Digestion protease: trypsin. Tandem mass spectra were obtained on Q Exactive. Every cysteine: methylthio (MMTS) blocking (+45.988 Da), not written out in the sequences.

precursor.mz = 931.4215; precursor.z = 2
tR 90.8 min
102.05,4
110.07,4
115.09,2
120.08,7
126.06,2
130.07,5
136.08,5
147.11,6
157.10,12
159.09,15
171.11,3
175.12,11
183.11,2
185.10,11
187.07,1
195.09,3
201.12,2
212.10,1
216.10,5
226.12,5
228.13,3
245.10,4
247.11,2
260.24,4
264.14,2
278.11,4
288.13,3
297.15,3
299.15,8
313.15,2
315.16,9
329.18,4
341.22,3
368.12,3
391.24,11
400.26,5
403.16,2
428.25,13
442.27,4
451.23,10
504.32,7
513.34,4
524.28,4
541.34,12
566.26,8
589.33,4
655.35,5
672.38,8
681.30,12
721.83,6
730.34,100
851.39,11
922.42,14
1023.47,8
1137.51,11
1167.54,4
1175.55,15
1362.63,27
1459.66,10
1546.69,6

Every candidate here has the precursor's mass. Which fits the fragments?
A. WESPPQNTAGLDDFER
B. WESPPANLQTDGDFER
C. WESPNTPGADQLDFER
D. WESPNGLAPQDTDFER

Best fit: A

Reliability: 99%
Ion assignments: {"y_13^2+": 730.34, "y_12": 1362.63, "imm(W)": 159.09, "y_8": 922.42, "y_7": 851.39, "y_1": 175.12, "y_10": 1137.51, "y_13": 1459.66, "y_3": 451.23, "y_9": 1023.47, "y_4": 566.26, "imm(F)": 120.08, "y_13-17^2+": 721.83, "y_14": 1546.69, "internal-NT": 216.10, "imm(E)": 102.05, "internal-GL": 171.11, "a_2": 288.13, "b_3": 403.16}